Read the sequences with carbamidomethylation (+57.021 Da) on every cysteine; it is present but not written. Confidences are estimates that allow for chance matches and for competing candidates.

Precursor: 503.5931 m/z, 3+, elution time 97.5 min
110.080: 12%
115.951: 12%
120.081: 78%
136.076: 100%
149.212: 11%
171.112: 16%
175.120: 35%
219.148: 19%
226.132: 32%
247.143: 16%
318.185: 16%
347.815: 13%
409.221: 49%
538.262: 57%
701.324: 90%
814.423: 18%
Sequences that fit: {"VFLGMFLYEYAR": "secure"}
PTMs: none
Chemical formula: C74H105N15O17S
Theoretical neutral mass: 1507.7534 Da
Mass error: +2.7 ppm
Backbone bonds with an ion: 6 of 11
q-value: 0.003
From protein: Albumin (ALB, P02768)
Protein positions: 349-360
Observed mass: 1507.757 Da
Annotation: 136.076 immonium Y; 701.324 y(5); 120.081 immonium F; 538.262 y(4); 409.221 y(3); 175.120 y(1); 219.148 a(2); 814.423 y(6); 171.112 int(LG); 247.143 b(2)

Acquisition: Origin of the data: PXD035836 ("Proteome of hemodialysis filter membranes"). The sample under study is from Homo sapiens. Recorded for this sample: material: hemodialysis membrane eluate; clinical group: end stage renal disease; treatment: hemodialysis; extract: chaotropic buffer elution; time: day 5; method: Orbitrap Exploris 480 with FAIMS. Digestion of the proteins employed trypsin. Fragmentation by HCD.